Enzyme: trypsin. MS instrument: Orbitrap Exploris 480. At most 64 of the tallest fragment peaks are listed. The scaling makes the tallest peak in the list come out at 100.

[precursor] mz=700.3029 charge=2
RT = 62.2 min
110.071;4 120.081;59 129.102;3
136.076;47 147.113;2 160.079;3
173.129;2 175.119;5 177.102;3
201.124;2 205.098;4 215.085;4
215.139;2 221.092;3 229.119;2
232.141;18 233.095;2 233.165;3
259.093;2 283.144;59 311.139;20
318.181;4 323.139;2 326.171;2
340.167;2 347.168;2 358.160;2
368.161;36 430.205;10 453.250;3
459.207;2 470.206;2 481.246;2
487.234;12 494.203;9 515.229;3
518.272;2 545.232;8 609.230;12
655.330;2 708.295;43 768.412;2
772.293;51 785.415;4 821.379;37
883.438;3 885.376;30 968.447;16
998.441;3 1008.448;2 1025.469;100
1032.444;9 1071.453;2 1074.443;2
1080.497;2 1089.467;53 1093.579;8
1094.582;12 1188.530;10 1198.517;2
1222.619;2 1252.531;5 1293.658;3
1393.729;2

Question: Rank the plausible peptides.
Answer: {"FYGFIYDM(ox)DGR": 0.99}

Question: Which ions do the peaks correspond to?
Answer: y9-CH4SO (1025.469), imm F (120.081), a2 (283.144), y9 (1089.467), y6 (772.293), imm Y (136.076), y6-CH4SO (708.295), y7-CH4SO (821.379), b3 (368.161), y7 (885.376), b2 (311.139), y2 (232.141), y8-CH4SO (968.447), y5 (609.230), a4 (487.234), y10-CH4SO (1188.530), y4-CH4SO (430.205), y4 (494.203), y8 (1032.444), y9++ (545.232), y10 (1252.531), y1 (175.119), internal GF (205.098), internal GFI (318.181), internal GF-CO (177.102), b4 (515.229), internal YG (221.092), y9-H2O (1071.453), y3 (347.168), internal YGFI (481.246), a3 (340.167)
Likely interfering peptide: MTVEEIVAEPLDIHHAYK, charge 3, m/z 699.02; its peaks: y1 (147.113), b2 (233.095), y4 (518.272), y5 (655.330), y6 (768.412), y7 (883.438), y9 (1093.579), y10 (1222.619), y11 (1293.658)